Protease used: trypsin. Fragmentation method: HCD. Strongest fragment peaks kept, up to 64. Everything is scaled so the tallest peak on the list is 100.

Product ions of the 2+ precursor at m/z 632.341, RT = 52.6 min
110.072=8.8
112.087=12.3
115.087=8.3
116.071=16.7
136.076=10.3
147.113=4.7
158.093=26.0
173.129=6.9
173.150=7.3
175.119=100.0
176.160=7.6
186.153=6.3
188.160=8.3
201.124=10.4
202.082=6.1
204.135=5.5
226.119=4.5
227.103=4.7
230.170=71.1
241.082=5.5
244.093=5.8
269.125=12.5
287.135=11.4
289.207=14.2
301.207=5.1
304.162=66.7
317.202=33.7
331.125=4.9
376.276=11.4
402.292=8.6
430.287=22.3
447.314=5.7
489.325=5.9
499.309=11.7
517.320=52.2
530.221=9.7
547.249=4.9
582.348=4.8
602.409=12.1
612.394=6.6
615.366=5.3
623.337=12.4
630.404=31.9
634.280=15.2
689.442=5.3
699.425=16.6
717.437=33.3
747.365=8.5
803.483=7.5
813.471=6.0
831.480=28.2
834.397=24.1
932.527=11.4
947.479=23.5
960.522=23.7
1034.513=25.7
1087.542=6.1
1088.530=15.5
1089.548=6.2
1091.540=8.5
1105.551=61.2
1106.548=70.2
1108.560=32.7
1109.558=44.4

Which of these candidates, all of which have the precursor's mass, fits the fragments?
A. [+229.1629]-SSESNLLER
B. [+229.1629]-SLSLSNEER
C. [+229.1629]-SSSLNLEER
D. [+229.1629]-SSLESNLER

Final answer: B, [+229.1629]-SLSLSNEER.

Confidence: very high, 99%
What each peak is: Imm-R-NH3 (112.09), y(1)-NH3 (158.09), internal LS-CO (173.13), y(1) (175.12), internal LS (201.12), internal SN (202.08), whole tag (230.17), internal NE (244.09), y(2)-NH3 (287.14), a(1) (289.21), y(2) (304.16), b(1) (317.20), internal SNE (331.13), a(2) (402.29), b(2) (430.29), a(3) (489.33), b(3)-H2O (499.31), b(3) (517.32), y(4)-NH3 (530.22), y(4) (547.25), a(4) (602.41), b(4)-H2O (612.39), precursor-H2O^2+ (623.34), b(4) (630.40), y(5) (634.28), a(5) (689.44), b(5)-H2O (699.43), b(5) (717.44), y(6) (747.37), a(6) (803.48), b(6)-H2O (813.47), b(6) (831.48), y(7) (834.40), a(7) (932.53), y(8) (947.48), b(7) (960.52)